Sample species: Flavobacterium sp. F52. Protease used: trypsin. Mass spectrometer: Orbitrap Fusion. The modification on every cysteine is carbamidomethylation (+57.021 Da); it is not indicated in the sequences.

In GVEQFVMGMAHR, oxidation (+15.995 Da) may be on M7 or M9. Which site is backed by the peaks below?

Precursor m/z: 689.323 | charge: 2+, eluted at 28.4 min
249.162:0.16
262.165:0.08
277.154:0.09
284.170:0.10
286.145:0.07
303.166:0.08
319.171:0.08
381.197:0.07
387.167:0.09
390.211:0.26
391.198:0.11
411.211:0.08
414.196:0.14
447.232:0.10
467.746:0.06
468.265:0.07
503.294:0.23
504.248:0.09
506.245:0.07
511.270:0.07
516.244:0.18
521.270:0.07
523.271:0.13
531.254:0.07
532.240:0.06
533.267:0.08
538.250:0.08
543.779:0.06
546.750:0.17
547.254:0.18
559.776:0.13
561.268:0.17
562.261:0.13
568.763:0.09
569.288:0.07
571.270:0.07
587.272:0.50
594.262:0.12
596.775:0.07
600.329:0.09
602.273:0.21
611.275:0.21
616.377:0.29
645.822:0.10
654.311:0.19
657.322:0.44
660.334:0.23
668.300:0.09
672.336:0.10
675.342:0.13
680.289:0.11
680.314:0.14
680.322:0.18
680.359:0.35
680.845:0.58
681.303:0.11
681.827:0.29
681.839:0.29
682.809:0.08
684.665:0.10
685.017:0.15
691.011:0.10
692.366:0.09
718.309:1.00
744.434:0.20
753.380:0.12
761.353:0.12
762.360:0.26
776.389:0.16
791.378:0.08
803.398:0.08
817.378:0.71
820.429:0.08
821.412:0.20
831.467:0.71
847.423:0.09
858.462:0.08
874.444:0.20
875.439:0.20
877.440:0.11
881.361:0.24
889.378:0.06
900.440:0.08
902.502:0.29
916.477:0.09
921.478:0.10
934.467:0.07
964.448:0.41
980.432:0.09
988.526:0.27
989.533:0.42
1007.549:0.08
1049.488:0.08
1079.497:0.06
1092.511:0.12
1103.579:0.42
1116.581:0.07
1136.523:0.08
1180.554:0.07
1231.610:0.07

Modification site M9, peptide GVEQFVMGM[+15.9949]AHR. A modification at M9 accounts for y5 at 587.272 and b7 at 791.378, whereas one at M7 does not.

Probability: 98%
Annotated peaks: y5 (587.272) | y6 (718.309) | y7 (817.378) | y8 (964.448) | y9 (1092.511) | y9²⁺ (546.750) | y10²⁺ (611.275) | b3 (286.145) | b4 (414.196) | b5 (561.268) | b6 (660.334) | b7 (791.378) | b11²⁺ (602.273) | y5-CH4SO (523.271) | y6-CH4SO (654.311) | y7-CH4SO (753.380) | y9-NH3²⁺ (538.250) | a5 (533.267) | precursor-CH4SO²⁺ (657.322) | precursor-H2O²⁺ (680.322) | int(VEQF) (504.248) | int(QFVM) (506.245) | y9²⁺ 13C (547.254)